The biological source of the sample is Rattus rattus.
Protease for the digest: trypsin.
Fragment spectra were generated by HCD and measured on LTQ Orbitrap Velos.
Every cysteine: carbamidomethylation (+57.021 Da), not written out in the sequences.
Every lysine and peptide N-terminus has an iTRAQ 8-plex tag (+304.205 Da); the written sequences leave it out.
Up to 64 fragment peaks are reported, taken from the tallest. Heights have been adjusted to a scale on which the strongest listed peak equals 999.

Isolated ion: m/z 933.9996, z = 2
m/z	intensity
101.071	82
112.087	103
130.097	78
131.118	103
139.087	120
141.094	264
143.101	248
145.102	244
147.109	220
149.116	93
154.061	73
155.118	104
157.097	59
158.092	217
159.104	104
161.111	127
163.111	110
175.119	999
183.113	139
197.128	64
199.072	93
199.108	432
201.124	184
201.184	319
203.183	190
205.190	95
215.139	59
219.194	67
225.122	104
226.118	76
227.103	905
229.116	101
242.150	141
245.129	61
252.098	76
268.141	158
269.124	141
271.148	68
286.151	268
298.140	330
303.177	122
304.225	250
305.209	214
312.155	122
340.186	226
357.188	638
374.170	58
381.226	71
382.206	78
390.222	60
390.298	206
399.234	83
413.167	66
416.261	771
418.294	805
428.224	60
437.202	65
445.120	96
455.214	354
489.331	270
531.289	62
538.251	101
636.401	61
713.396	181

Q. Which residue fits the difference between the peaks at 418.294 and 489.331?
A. The step is 71.037; alanine (A) has residue mass 71.037 and matches it.

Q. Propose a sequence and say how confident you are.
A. IAFPELDM(ox)VDLQR
How sure: high

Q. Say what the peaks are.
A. Q immonium = 101.071 | R-NH3 immonium = 112.087 | y1-NH3 = 158.092 | y1 = 175.119 | y2-NH3 = 286.151 | y2 = 303.177 | intact tag = 305.209 | internal PEL = 340.186 | internal FPE = 374.170 | a1 = 390.298 | y3-NH3 = 399.234 | y3 = 416.261 | b1 = 418.294 | internal PELD = 455.214 | b2 = 489.331 | y4 = 531.289 | b3 = 636.401 | y6-CH4SO = 713.396

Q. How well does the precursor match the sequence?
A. The theoretical value, m/z 934.0005, yields a relative error of -0.9 ppm.

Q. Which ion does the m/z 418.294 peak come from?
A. m/z 418.294 corresponds to b1, i.e. the first residue (I), charge 1+.

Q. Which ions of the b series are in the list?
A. b1, b2 and b3.